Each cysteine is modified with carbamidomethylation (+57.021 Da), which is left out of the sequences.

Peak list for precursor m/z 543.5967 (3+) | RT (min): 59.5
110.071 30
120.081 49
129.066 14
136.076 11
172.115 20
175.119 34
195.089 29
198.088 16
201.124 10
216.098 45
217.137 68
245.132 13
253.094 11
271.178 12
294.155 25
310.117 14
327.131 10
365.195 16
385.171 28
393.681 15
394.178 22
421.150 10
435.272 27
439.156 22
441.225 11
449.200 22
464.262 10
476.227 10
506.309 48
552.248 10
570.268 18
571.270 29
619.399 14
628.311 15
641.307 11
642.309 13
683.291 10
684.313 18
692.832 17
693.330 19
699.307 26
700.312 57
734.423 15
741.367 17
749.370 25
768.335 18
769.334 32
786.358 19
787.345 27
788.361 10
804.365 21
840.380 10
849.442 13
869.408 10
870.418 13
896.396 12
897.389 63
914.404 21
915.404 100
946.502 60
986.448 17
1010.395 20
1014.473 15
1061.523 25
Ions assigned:
175.12,y1
435.27,y3
506.31,y4
619.40,y5
734.42,y6
849.44,y7
946.50,y8
1061.52,y9
628.31,y11++
692.83,y12++
749.37,y13++
245.13,b2
683.29,b6
1010.40,b9
271.18,y2-NH3
684.31,y12-NH3++
217.14,a2
310.12,GHD internal
439.16,EGHD internal
110.07,imm. H
120.08,imm. F
693.33,y12++ isotope
Call: MLEGHDPDDLAFLR - 0.99
Mods: none
Molecular formula: C71H109N19O23S
Share of listed intensity explained: 39%
Backbone bonds with an ion: 11 of 13
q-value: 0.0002
From protein: Mannosyl-oligosaccharide glucosidase (Mogs, Q80UM7)
Location: 519-532
Species: Mus musculus
Neutral mass: 1627.768 Da
Residues the ladder does not order: G4-H5, F12-L13

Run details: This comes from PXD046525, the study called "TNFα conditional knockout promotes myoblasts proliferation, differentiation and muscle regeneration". The sample was taken from Mus musculus. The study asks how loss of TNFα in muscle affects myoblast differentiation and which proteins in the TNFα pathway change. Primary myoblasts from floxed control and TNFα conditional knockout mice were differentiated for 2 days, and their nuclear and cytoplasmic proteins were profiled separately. Sample details: material: primary myoblasts; genotype: floxed control (Tnf flox); time: 2 days differentiation; extract: cytoplasmic protein fraction. Proteolysis was carried out with trypsin. Recorded with HCD fragmentation (instrument: Orbitrap Exploris 480).